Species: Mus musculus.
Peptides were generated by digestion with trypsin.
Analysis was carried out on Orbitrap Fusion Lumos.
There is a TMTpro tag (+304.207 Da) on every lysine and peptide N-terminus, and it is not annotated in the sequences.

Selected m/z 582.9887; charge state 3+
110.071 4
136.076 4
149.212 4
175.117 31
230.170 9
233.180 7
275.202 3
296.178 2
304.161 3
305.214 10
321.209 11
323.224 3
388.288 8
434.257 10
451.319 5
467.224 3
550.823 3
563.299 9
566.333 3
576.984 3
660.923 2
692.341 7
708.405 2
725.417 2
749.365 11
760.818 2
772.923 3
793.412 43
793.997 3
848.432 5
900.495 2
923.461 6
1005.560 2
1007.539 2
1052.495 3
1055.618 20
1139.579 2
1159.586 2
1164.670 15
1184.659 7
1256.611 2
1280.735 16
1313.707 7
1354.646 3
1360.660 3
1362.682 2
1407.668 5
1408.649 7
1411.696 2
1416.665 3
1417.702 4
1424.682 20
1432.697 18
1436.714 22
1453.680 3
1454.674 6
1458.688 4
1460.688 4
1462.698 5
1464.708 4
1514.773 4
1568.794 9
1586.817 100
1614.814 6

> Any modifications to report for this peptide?
No, there is none to report.

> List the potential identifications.
EEEGVKYER (0.99)

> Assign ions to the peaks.
136.076 (imm Y); 175.117 (y1); 304.161 (y2); 305.214 (cleaved tag); 434.257 (b1); 467.224 (y3); 563.299 (b2); 576.984 (p-H2O^3); 692.341 (b3); 725.417 (int. KYE); 749.365 (b4); 848.432 (b5); 1055.618 (y6); 1184.659 (y7); 1280.735 (b6); 1313.707 (y8)

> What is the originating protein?
DEP domain-containing mTOR-interacting protein (Deptor, Q570Y9), residues 155 to 163; number of other genes with the same peptide: 1.